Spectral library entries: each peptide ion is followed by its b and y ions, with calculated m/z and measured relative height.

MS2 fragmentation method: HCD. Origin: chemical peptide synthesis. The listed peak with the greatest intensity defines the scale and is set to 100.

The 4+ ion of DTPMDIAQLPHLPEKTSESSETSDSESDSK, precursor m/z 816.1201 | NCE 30
234.145=100% y2
955.385=97% y9
854.337=87% y8
965.406=73% y18++
217.082=62% b2
147.113=57% y1
436.204=50% y4
652.278=48% y6
983.449=43% y27+++
939.768=39% y26+++
1258.492=38% y12
1021.948=36% y19++
1171.460=30% y11
1046.007=28% b19++
767.305=27% y7
901.426=23% y25+++
852.358=23% y16++
1015.800=22% y28+++
1082.519=20% b10
863.731=20% y24+++
1195.546=18% y22++
565.246=18% y5

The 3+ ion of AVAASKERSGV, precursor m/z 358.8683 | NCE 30
452.746=100% y9++
381.709=73% y7++
762.410=63% y7
547.283=60% y5
417.227=55% y8++
171.113=33% b2
675.378=27% y6
338.193=19% y6++
418.241=18% y4
833.448=16% y8
502.280=12% y10++
904.485=3% y9
242.150=3% b3
175.108=3% y2
118.086=2% y1
262.140=2% y3
657.357=1% b7

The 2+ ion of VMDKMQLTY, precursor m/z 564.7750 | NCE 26
898.434=100% y7
846.421=77% b7
283.129=76% y2
182.081=73% y1
947.469=44% b8
474.238=40% b4
1029.474=35% y8
733.337=32% b6
231.116=28% b2
423.714=12% b7++
783.407=8% y6
605.279=7% b5
396.213=6% y3
367.172=6% b6++
346.143=5% b3
524.271=4% y4
515.241=4% y8++
655.312=3% y5

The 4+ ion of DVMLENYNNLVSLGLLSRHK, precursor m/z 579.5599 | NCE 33
555.343=100% y10++
215.103=55% b2
505.809=53% y9++
346.143=48% b3
810.494=45% y7
929.003=36% y16++
1010.611=35% y9
147.113=35% y1
527.305=31% y4
725.928=31% y13++
668.907=30% y12++
864.481=28% y15++
640.389=22% y5
807.460=22% y14++
611.885=21% y11++
459.227=17% b4
405.751=13% y7++

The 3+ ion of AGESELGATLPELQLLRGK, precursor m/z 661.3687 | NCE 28
698.420=100% y13++
754.962=51% y14++
1053.641=41% y9
862.999=41% y16++
527.324=27% y9++
819.483=21% y15++
669.909=14% y12++
258.108=14% b3
634.390=14% y11++
129.066=10% b2
474.183=9% b5
583.866=8% y10++
345.140=6% b4
956.031=6% y18++
587.267=6% b6
714.462=4% y6
927.520=4% y17++
827.546=4% y7
586.404=4% y5
360.235=3% y3
473.319=3% y4
1166.726=3% y10
1267.773=2% y11
204.134=2% y2
918.497=2% b18++
715.326=2% b8
147.113=1% y1
644.289=1% b7
414.277=1% y7++
1395.832=1% y13
816.373=1% b9

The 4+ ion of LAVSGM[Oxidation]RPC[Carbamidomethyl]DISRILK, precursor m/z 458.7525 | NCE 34
774.903=100% y13++
731.387=26% b7
185.128=23% b2
516.938=11% y13+++
729.498=11% y6
616.414=11% y5
147.113=8% y1
365.253=6% y6++
702.876=6% y11++
1101.609=4% y9
549.961=4% y14+++
629.358=3% y10++
551.308=3% y9++
844.525=2% y7
260.197=2% y2
487.927=2% y12+++
824.437=1% y14++
284.197=1% b3
373.281=1% y3
730.361=1% b13++
529.382=1% y4
187.144=1% y3++
1004.556=1% y8

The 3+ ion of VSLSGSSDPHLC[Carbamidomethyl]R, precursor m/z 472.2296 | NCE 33
682.345=100% y5
341.676=90% y5++
558.249=56% y10++
448.234=28% y3
514.733=27% y9++
293.150=26% y4++
187.108=26% b2
335.150=18% y2
585.293=17% y4
1115.490=15% y10
486.222=13% y8++
175.119=11% y1
1028.458=10% y9
884.404=9% y7
442.706=9% y7++
797.372=8% y6
614.791=8% y11++
658.307=5% y12++
971.436=5% y8
399.190=4% y6++
387.224=2% b4
300.192=1% b3

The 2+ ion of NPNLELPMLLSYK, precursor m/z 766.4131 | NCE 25
851.470=100% y7
1093.596=78% y9
709.392=69% y12++
964.554=47% y8
1206.680=42% y10
212.103=34% b2
439.230=28% b4
681.357=20% b6
568.273=20% b5
397.208=19% y3
326.146=16% b3
1320.723=15% y11
510.292=8% y4
310.176=6% y2
147.113=6% y1
623.376=4% y5
660.865=4% y11++
1022.534=3% b9
1135.618=3% b10
754.417=2% y6
426.238=1% y7++

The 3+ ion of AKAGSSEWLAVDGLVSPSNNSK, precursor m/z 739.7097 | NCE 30
733.348=100% y7
646.315=72% y6
832.416=53% y8
1002.521=25% y10
1001.505=22% b10
323.661=19% y6++
1272.622=14% b13
1117.548=14% y11
147.113=13% y1
930.468=12% b9
636.815=11% b13++
200.139=10% b2
817.384=9% b8
945.500=9% y9
1100.573=9% b11
1385.706=8% b14
549.263=8% y5
501.256=6% b10++
631.305=6% b7
462.231=5% y4
608.304=5% b12++
348.188=5% y3
501.764=5% y10++
1216.617=4% y12
367.177=4% y7++
234.145=3% y2
834.933=3% b17++
465.738=3% b9++